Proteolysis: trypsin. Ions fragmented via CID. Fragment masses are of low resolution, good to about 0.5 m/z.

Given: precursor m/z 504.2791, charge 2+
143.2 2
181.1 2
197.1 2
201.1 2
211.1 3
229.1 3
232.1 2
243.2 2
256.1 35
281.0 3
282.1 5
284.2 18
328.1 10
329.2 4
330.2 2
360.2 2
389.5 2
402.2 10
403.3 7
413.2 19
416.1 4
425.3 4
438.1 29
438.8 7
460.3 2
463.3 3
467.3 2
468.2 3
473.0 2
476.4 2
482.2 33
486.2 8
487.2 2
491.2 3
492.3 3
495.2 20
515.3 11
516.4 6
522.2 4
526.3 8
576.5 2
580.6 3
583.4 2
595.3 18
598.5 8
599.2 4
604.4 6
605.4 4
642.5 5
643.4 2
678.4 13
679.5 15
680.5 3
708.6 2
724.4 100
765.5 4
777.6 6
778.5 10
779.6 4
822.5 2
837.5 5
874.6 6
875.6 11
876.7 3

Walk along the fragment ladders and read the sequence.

The precursor at m/z 504.2791 with charge 2+ has a neutral mass of 1006.544 Da.

y series, C-terminal end first, starting from the mass of water plus a proton (19.018):
y? 425.3: +406.3 = a stretch that the mass alone does not identify
y? 482.2: +56.9 = G
y? 595.3: +113.1 = L/I
y? 724.4: +129.1 = E
y? 837.5: +113.1 = L/I
MH+ - last y ion: 170.1 = L/I with the terminal +57.02

b ions in order from the N-terminus, measured from a proton (1.007):
b2 284.2: +283.2 = a gap that may be P + W (this step gives no order)
b3 413.2: +129.0 = E
b4 526.3: +113.1 = L/I
b5 583.4: +57.1 = G
Delta mass, final b ion to full peptide (MH+ minus water): 406.1 = a stretch that the mass alone does not identify

What the steps support is [+57.0215]-LLELG[gap 406.3]; they leave the rest open. L stands for leucine or isoleucine, which have the same mass.

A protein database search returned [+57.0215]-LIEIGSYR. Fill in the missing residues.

SYR weighs 406.196, for the gap of 406.3.
The whole peptide comes to 1006.545 Da, against 1006.544 measured.

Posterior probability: 0.90
Peak labels:
a1	143.2
a2	256.1
b2	284.2
b3	413.2
y3	425.3
y4	482.2
precursor-H2O++	495.2
b4	526.3
b5	583.4
y5	595.3
y6	724.4
y7	837.5